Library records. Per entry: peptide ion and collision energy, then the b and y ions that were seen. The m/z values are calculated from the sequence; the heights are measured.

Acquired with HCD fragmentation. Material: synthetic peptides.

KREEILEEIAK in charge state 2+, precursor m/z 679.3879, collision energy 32
147.11 64 y1
218.15 73 y2
285.20 6 b2
331.23 19 y3
385.23 8 b6^2
449.75 10 b7^2
460.28 12 y4
514.27 63 b8^2
543.29 7 b4
570.82 16 b9^2
589.32 5 y5
606.34 8 b10^2
615.34 13 y10^2
656.37 13 b5
702.40 6 y6
769.46 12 b6
815.49 3 y7
898.50 29 b7
1027.54 100 b8
1073.57 4 y9
1140.63 32 b9
1211.66 28 b10
1229.67 8 y10

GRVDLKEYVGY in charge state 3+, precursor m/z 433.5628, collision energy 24
182.08 100 y1
214.13 2 b2
239.10 72 y2
313.20 1 b3
335.21 3 b6^2
338.17 2 y3
399.73 5 b7^2
428.23 20 b4
481.26 32 b8^2
530.79 49 b9^2
541.31 23 b5
559.30 52 b10^2
669.40 12 b6
758.37 2 y6
798.45 6 b7

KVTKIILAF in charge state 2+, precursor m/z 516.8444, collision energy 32
166.09 100 y1
228.17 8 b2
237.12 67 y2
285.70 1 b5^2
329.22 11 b3
342.24 7 b6^2
350.21 5 y3
398.79 6 b7^2
434.30 10 b8^2
457.31 11 b4
463.29 2 y4
570.40 27 b5
576.38 1 y5
683.48 33 b6
704.47 3 y6
796.57 34 b7
867.60 25 b8
904.59 7 y8

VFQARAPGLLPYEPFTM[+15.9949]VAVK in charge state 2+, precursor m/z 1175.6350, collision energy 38
147.11 26 y1
246.18 18 y2
247.14 5 b2
317.22 26 y3
375.20 9 b3
416.29 13 y4
446.24 4 b4
527.31 6 b10^2
563.32 2 y5
575.84 6 b11^2
602.34 29 b5
673.38 21 b6
721.89 2 b13^2
770.42 2 b14^2
827.45 9 b8
908.49 5 y8
940.54 33 b9
1053.62 100 b10
1313.74 14 b12
1442.78 71 b13
1686.90 4 b15

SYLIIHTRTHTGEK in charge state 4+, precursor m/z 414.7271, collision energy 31
147.11 25 y1
251.10 17 b2
276.16 4 y2
286.15 4 y5^2
333.18 10 y3
356.18 14 y9^3
393.88 16 y10^3
431.57 8 y11^3
434.22 14 y4
465.24 19 y8^2
469.27 10 y12^3
533.77 66 y9^2
571.28 5 y5
590.32 100 y10^2
646.86 46 y11^2
672.33 4 y6
703.40 7 y12^2
828.43 2 y7
929.48 8 y8
1066.54 3 y9

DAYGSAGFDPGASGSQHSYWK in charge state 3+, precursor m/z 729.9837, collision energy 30
147.11 7 y1
187.07 13 b2
333.19 10 y2
350.13 8 b3
407.16 7 b4
468.22 1 y7^2
494.19 2 b5
496.26 5 y3
496.73 1 y8^2
540.25 4 y9^2
565.23 1 b6
575.77 3 y10^2
583.29 8 y4
604.28 4 y11^2
652.80 100 y12^2
710.32 14 y13^2
720.35 7 y5
783.85 4 y14^2
812.36 15 y15^2
847.88 7 y16^2
891.40 4 y17^2
919.91 9 y18^2
935.44 3 y7
992.46 8 y8
1001.44 2 y19^2
1079.49 14 y9
1150.53 4 y10
1207.55 6 y11
1304.60 32 y12
1419.63 5 y13

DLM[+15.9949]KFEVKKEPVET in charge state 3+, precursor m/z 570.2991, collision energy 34
120.07 100 y1
229.12 35 b2
249.11 11 y2
348.18 1 y3
376.15 13 b3
390.68 3 b6^2
415.73 2 y7^2
445.23 7 y4
465.27 9 y8^2
504.27 4 b8^2
568.31 4 b9^2
603.32 5 y10^2
632.83 12 b10^2
651.32 7 b5
667.37 6 y11^2
681.36 8 b11^2
702.37 4 y6
730.89 10 b12^2
740.89 8 y12^2
780.36 8 b6
795.42 7 b13^2
797.43 1 y13^2
830.46 3 y7
879.43 3 b7
929.53 2 y8
1007.52 1 b8

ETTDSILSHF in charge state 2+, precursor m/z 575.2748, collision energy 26
166.09 20 y1
231.10 18 b2
303.15 24 y2
390.18 54 y3
447.17 2 b4
460.23 9 y8^2
492.74 2 b9^2
503.26 100 y4
510.75 3 y9^2
616.35 39 y5
647.29 3 b6
703.38 62 y6
818.40 44 y7
919.45 63 y8
1020.50 4 y9

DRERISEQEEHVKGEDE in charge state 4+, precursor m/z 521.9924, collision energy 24
148.06 41 y1
263.09 7 y2
407.19 12 y7^2
470.55 33 b11^3
471.71 41 y8^2
503.57 7 b12^3
507.75 8 b8^2
546.27 8 b13^3
565.28 6 b14^3
572.27 45 b9^2
577.25 11 y5
608.29 43 b15^3
636.79 23 b10^2
646.64 100 b16^3
676.31 15 y6
754.86 6 b12^2
813.37 6 y7

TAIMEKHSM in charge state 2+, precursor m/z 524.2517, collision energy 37
150.06 24 y1
173.09 100 b2
237.09 23 y2
286.18 22 b3
374.15 97 y3
381.67 12 y6^2
438.21 11 y7^2
473.73 8 y8^2
502.24 36 y4
631.29 44 y5
762.33 77 y6
875.41 23 y7
946.45 5 y8